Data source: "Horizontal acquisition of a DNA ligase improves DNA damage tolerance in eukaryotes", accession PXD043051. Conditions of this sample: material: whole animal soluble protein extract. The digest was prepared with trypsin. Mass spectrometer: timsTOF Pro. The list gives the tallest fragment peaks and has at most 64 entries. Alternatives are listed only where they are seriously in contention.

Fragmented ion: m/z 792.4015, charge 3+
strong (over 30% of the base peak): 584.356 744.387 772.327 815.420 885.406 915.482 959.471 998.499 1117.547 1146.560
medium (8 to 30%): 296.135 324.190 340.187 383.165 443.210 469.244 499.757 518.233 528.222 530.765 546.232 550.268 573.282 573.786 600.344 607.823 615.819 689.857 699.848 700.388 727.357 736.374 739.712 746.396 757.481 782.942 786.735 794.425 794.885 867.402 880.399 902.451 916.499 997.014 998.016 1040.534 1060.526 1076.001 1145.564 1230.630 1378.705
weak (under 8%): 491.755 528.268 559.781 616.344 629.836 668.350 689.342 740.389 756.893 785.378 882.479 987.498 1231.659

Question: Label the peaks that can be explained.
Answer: 584.36 (y5); 744.39 (y6); 815.42 (y7); 902.45 (y8); 959.47 (y9); 1060.53 (y10); 530.77 (y10^2); 1117.55 (y11); 1230.63 (y12); 615.82 (y12^2); 689.34 (y13^2); 915.48 (y17^2); 997.01 (y18^2); 1040.53 (y19^2); 739.71 (y20^3); 296.14 (b3); 383.17 (b4); 546.23 (b5); 772.33 (b7); 885.41 (b8); 443.21 (b8^2); 998.50 (b9); 499.76 (b9^2); 1145.56 (b10); 573.28 (b10^2); 629.84 (b11^2); 727.36 (y6-NH3); 550.27 (y11-H2O^2); 528.22 (b5-H2O); 867.40 (b8-H2O); 699.85 (b13-H2O^2); 518.23 (a5); 786.74 (parent-NH3^3); 340.19 (internal PEI); 600.34 (internal PEIIF)

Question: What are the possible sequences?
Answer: {"TGHSYPEIIFLGTGSAC(+57.02)PSKPR": 0.99}